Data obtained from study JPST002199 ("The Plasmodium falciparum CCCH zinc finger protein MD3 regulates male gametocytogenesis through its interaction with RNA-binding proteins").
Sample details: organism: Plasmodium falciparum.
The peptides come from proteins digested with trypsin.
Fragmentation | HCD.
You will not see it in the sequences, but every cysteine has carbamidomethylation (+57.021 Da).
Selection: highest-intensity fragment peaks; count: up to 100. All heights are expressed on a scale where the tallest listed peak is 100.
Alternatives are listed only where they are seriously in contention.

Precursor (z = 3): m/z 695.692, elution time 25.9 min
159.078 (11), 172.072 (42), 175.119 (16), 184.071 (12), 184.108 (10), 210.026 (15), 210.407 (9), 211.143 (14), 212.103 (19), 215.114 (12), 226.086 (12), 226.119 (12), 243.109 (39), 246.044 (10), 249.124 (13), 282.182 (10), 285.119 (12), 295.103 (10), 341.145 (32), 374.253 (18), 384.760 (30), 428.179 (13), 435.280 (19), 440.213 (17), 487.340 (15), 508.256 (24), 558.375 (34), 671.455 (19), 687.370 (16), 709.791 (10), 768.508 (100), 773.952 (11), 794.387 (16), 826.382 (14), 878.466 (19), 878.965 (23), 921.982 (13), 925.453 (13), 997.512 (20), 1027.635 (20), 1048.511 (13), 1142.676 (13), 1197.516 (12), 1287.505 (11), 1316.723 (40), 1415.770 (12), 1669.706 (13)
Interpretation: NGASPNEVSSDGTTPLAIAKR
Probability: 99%
Calculated monoisotopic mass: 2084.0498 Da | Explained intensity: 69% | Bond coverage: 13 of 20 | Neutral mass: 2084.054 Da
Interpreted peaks: int AS at 159.08, b2 at 172.07, y1 at 175.12, int PN-CO at 184.11, int PL at 211.14, int PN at 212.10, a3 at 215.11, b3-NH3 at 226.09, b3 at 243.11, int PLA at 282.18, int PNE at 341.15, y3 at 374.25, y7^2+ at 384.76, int SPNE at 428.18, y8^2+ at 435.28, int PNEV at 440.21, y4 at 487.34, y5 at 558.38, y6 at 671.46, y7 at 768.51, y17^2+ at 878.47, y17^2+ iso1 at 878.97, y18^2+ at 921.98, y10 at 1027.64, y13 at 1316.72, y14 at 1415.77